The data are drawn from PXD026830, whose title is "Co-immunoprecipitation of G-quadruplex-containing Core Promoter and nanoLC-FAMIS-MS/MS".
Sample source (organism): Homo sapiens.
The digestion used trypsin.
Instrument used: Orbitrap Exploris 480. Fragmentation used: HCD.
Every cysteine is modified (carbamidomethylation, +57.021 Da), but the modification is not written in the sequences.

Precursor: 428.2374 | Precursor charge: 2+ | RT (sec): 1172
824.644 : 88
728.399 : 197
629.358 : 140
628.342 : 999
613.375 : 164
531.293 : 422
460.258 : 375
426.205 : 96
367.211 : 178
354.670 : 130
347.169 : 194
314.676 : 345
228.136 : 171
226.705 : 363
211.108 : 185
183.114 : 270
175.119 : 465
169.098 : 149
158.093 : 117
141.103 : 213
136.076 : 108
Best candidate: LNPALGDR, 0.99
Mods: none | Explained intensity: 68% | Species: Homo sapiens | Neutral mass: 854.460 Da | Order not fixed by the main ion series: L1-N2, G6-D7
Fragment matches:
y6+ 628.342
y1+ 175.119
y5+ 531.293
y4+ 460.258
y6++ 314.676
int PA-CO 141.103
y3+ 347.169
b2-NH3+ 211.108
b2+ 228.136
int PA 169.098
y1-NH3+ 158.093